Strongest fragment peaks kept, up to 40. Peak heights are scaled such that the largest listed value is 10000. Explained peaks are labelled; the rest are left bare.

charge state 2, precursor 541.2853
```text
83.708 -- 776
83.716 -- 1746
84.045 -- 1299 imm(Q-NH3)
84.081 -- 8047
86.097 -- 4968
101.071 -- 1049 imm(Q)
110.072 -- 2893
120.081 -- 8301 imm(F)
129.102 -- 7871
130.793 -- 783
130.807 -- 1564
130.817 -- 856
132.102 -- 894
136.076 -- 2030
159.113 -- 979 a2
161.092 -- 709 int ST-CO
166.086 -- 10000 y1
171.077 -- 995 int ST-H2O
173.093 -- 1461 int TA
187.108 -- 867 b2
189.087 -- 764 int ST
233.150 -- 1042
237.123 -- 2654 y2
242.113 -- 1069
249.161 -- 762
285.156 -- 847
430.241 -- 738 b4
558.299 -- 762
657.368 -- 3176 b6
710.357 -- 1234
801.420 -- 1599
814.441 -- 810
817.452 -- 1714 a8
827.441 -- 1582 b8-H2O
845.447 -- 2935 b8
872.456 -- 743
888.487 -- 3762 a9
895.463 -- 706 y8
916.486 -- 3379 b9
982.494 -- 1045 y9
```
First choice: VSSRVQSTAF
Confidence: almost certain, 99%
Mods: none
Error: -0.3 ppm
Share of listed intensity explained: 54%
Cleavages seen: 6 of 9
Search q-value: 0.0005
Protein: Ribonuclease H2 subunit B (RNASEH2B, Q5TBB1)
Neutral mass: 1080.556 Da
Residues the ladder does not order: S3-R4, V5-Q6, S7-T8

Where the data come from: The sample comes from Homo sapiens. The sample: material: leukemic blasts; clinical group: acute myeloid leukemia; extract: MHC class I peptides. Data were acquired on peptides that had not been treated with a protease. Measurements were performed with Q Exactive HF as the instrument.